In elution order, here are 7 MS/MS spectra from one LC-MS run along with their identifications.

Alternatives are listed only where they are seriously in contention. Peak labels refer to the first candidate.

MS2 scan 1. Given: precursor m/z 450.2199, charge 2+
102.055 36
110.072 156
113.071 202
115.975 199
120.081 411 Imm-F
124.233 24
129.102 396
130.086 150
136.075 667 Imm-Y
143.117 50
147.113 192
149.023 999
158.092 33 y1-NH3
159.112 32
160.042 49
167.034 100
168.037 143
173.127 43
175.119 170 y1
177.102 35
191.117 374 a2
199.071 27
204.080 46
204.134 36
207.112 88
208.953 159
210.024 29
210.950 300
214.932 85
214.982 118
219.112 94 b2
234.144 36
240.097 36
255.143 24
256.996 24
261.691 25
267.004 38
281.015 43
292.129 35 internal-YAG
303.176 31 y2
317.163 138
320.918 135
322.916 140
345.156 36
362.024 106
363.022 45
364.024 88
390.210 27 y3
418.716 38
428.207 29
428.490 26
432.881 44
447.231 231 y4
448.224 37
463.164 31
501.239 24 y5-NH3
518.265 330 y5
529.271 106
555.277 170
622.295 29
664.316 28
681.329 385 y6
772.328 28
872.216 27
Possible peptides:
1) AFYAGSQR (0.99)

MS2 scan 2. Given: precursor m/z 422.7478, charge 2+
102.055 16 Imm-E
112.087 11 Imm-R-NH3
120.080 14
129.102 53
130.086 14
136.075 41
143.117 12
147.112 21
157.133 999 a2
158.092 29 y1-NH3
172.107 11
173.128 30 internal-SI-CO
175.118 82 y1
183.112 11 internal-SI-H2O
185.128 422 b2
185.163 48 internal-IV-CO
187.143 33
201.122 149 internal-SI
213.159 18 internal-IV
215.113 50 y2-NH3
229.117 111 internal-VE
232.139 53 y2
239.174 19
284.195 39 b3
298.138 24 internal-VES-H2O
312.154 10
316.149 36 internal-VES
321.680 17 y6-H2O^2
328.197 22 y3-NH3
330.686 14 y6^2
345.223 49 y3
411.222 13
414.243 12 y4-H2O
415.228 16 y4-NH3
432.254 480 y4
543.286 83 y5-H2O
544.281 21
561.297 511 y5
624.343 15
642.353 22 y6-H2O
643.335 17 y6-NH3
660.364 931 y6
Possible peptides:
1) AIVESIGR (0.99)

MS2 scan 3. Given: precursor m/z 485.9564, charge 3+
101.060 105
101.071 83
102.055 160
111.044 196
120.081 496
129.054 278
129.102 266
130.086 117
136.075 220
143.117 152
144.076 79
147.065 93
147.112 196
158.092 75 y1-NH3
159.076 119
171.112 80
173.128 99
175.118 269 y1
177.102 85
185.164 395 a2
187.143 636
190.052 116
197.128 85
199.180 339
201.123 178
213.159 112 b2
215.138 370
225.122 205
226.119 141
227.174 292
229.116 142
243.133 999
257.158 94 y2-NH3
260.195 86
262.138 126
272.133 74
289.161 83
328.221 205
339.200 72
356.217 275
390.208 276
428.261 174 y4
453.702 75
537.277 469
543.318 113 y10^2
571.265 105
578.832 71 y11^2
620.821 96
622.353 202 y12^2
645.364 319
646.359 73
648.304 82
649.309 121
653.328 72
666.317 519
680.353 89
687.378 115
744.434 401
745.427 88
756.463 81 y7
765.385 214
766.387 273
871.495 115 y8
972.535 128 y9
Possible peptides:
1) VLSALTDSLKPGVR (0.90)

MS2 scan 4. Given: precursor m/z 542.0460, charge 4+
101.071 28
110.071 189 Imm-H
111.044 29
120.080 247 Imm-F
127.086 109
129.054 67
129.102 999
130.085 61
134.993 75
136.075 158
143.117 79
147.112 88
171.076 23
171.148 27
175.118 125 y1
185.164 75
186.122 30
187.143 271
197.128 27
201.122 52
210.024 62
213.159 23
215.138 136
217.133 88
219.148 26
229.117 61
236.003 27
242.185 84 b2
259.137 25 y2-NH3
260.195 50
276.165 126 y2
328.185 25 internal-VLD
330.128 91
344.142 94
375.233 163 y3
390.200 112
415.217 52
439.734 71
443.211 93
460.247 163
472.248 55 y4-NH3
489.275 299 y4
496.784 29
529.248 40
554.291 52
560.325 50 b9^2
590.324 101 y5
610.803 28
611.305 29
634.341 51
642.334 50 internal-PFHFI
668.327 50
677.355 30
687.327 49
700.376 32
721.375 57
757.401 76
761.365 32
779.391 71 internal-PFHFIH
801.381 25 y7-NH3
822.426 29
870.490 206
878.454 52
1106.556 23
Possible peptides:
1) IKPFHFIHVLDNNTNVTR (0.90)

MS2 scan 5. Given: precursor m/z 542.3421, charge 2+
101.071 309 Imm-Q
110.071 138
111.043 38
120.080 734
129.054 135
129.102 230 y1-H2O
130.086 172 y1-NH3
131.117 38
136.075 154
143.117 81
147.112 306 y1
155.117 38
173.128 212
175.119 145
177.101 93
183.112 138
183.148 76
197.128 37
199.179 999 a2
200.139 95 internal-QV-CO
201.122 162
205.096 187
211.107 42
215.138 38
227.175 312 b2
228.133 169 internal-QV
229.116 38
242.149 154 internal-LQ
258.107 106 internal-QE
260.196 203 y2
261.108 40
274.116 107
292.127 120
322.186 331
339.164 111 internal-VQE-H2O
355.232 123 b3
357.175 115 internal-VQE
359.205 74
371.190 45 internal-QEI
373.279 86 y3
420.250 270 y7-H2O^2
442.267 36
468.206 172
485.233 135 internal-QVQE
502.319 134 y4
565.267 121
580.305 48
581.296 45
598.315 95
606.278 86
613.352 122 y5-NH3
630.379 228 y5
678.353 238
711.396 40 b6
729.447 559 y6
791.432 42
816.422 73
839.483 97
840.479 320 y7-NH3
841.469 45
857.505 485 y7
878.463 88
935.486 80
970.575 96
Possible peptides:
1) LLQVQEILK (0.99)

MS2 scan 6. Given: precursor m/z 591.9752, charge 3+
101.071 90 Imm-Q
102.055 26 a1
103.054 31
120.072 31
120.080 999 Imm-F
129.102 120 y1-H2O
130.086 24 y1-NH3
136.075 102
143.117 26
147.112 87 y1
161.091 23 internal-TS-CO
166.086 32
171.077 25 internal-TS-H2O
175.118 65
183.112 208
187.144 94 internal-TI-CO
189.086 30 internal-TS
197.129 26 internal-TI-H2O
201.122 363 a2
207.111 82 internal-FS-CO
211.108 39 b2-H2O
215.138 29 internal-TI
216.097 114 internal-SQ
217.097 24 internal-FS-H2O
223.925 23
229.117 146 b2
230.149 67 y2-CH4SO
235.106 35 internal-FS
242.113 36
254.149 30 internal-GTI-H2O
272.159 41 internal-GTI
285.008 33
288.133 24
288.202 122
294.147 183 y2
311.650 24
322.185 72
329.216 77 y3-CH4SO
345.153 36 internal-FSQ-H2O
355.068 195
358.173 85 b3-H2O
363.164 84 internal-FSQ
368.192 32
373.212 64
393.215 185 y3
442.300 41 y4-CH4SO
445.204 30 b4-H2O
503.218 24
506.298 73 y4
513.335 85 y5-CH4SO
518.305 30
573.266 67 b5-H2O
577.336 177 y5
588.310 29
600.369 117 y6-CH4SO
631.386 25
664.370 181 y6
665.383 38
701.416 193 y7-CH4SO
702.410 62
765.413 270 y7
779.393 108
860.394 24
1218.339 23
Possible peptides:
1) EVFSQFGTITSAIVM[Oxidation]K (0.99)

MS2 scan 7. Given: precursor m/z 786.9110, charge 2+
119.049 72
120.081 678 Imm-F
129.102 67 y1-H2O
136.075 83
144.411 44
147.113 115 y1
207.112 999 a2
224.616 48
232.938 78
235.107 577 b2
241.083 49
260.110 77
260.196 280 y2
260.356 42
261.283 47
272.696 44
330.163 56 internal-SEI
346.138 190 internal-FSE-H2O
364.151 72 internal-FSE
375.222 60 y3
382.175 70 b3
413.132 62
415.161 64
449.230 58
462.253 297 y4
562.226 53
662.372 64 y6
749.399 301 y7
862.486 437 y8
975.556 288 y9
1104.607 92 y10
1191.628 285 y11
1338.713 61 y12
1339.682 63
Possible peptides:
1) SFFSEIISSISDIK (0.99)

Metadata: The study covers Dictyostelium discoideum and Salmonella enterica subsp. enterica serovar Typhimurium str. 14028S. The study asks how the Salmonella Typhimurium effectors SopB and SifA remodel the Salmonella-containing vacuole in the amoeba Dictyostelium discoideum. Fractions enriched in the vacuoles were isolated from amoebae infected with wild-type, sopB or sifA bacteria and analysed by gel-fractionated shotgun proteomics. Sample details: fraction: gel slice 5. The digest was prepared with trypsin. MS instrument: Q Exactive | fragmentation: HCD.